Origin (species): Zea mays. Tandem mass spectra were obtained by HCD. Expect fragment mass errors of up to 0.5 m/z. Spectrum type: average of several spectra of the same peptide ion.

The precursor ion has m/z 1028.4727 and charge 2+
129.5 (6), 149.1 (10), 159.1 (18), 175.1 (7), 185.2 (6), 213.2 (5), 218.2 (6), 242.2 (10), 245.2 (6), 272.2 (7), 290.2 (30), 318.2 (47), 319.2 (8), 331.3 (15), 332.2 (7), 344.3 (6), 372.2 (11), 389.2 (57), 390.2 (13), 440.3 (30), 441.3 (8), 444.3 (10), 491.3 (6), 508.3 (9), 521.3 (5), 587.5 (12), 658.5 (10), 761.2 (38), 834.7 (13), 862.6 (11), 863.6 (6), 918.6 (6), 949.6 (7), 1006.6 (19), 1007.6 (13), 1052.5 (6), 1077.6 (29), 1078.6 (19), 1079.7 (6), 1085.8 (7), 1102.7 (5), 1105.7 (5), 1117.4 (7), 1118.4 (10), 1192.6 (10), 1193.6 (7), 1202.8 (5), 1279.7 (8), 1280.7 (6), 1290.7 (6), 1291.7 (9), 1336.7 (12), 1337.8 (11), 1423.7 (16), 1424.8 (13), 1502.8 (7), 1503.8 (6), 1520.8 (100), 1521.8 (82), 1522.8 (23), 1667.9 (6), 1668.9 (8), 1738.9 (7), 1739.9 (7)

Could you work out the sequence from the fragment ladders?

The precursor ion (m/z 1028.4727, charge 2+) has a neutral mass of 2054.931 Da.

y ladder from the C-terminus, baseline water + proton = 19.018:
y1 175.1: +156.1 = R
y2 272.2: +97.1 = P
y4 440.3: +168.1 = a gap that could be A + P
y5 587.5: +147.2 = F
y6 658.5: +71.0 = A
y8 862.6: +204.1 = a gap that could be C + T, or F + G, or G + M(+15.99)
y9 949.6: +87.0 = S
y10 1006.6: +57.0 = G
y11 1077.6: +71.0 = A
y12 1192.6: +115.0 = D
y13 1279.7: +87.1 = S
y14 1336.7: +57.0 = G
y15 1423.7: +87.0 = S
y16 1520.8: +97.1 = P
y17 1667.9: +147.1 = F
y18 1738.9: +71.0 = A
From the last y ion to the whole peptide (MH+): 317.0 = a gap that could be M + W

b series | from N-terminus | start H+ (1.007):
b2 318.2: +317.2 = a gap that could be M + W
b3 389.2: +71.0 = A

These steps get as far as <gap 317.2>AFPSGSDAGS<gap 204.1>AF<gap 168.1>PR, leaving the gaps open.

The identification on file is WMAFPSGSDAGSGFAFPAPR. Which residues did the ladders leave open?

317.2 Da is WM, whose residues add up to 317.120.
204.1 Da is GF, whose residues add up to 204.090.
168.1 Da is PA, whose residues add up to 168.090.
The peptide's calculated mass is 2054.931 Da.

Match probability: 0.99
Marked peaks: 175.1 y1; 272.2 y2; 290.2 a2; 318.2 b2; 372.2 b3-NH3; 389.2 b3; 390.2 b3 iso1; 440.3 y4; 441.3 y4 iso1; 508.3 a4; 587.5 y5; 658.5 y6; 761.2 y16 2+; 834.7 y17 2+; 862.6 y8; 863.6 y8 iso1; 949.6 y9; 1006.6 y10; 1007.6 y10 iso1; 1077.6 y11; 1078.6 y11 iso1; 1192.6 y12; 1193.6 y12 iso1; 1279.7 y13; 1280.7 y13 iso1; 1336.7 y14; 1337.8 y14 iso1; 1423.7 y15; 1424.8 y15 iso1; 1502.8 y16-H2O; 1520.8 y16; 1521.8 y16 iso1; 1667.9 y17; 1738.9 y18; 1739.9 y18 iso1